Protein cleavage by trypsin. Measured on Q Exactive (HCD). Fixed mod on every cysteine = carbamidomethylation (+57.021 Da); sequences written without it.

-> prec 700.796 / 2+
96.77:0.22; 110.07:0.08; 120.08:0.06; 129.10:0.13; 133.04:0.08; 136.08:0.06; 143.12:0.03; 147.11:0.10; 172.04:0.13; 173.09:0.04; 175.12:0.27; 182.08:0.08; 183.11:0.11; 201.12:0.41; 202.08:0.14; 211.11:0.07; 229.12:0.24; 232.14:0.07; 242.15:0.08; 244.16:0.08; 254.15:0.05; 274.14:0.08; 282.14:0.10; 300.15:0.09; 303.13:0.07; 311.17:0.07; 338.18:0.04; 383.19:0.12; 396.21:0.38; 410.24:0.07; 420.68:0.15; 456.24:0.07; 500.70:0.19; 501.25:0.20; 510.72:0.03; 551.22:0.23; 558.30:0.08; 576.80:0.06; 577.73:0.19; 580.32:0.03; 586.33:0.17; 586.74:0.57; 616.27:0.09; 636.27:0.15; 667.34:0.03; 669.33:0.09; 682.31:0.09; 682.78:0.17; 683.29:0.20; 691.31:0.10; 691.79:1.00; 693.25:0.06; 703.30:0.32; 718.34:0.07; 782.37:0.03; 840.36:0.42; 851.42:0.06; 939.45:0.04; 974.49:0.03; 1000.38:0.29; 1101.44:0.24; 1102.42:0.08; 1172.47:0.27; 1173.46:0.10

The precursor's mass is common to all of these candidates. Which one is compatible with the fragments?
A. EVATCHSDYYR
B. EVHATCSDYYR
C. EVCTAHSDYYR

A - EVATCHSDYYR.

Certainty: 99%
Fragment annotation:
  175.12 y1
  338.18 y2
  501.25 y3
  616.27 y4
  703.30 y5
  840.36 y6
  420.68 y6^2
  1000.38 y7
  500.70 y7^2
  1101.44 y8
  551.22 y8^2
  1172.47 y9
  586.74 y9^2
  636.27 y10^2
  229.12 b2
  300.15 b3
  577.73 y9-H2O^2
  211.11 b2-H2O
  282.14 b3-H2O
  383.19 b4-H2O
  201.12 a2
  691.79 parent-H2O^2
  173.09 internal AT
  110.07 H immonium
  133.04 C(cam) immonium
  136.08 Y immonium